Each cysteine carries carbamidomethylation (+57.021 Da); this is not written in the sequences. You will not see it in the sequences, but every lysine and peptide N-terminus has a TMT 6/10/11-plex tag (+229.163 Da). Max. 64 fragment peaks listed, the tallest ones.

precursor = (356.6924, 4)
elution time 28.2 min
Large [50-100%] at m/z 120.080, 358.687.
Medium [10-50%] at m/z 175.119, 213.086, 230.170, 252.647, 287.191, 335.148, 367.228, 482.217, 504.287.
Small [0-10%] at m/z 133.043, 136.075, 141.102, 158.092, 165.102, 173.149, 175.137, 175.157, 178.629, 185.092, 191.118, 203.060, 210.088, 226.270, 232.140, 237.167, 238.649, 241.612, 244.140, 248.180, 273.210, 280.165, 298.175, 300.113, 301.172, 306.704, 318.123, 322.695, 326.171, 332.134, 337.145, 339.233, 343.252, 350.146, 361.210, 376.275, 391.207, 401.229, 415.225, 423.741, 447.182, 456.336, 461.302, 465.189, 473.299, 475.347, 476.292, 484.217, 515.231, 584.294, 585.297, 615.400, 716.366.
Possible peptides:
* HHPDLIFCR [99%]
Modifications: only the fixed ones
Formula: C61[13C]4H99N18[15N]O15S
Error: +0.8 ppm
Cleavages seen: 8 of 8
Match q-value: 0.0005
From protein: PHD finger-like domain-containing protein 5A (PHF5A, Q7RTV0)
Taxon: Homo sapiens
Precursor neutral mass: 1422.740 Da
Residues whose order the peaks leave open: none
Fragment matches:
imm(F) 120.080
imm(C(cam)) 133.043
y1-NH3 158.092
y1 175.119
int PD-CO 185.092
int PD 213.086
whole tag 230.170
y3++ 241.612
b2++ 252.647
b3++ 301.172
y2-NH3 318.123
int PDL 326.171
y2 335.148
a1 339.233
int HPD 350.146
b4++ 358.687
b1 367.228
b5++ 415.225
y3-NH3 465.189
a2 476.292
y3 482.217
b2 504.287
b4 716.366

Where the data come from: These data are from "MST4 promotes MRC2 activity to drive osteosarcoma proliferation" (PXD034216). Sample: Homo sapiens. The sample: strain: SaOS-2; material: osteosarcoma cells; tmt mix: MST4 overexpression and empty vector control, three replicates each. Proteins were digested with trypsin. Instrument: Orbitrap Fusion (fragmentation by HCD).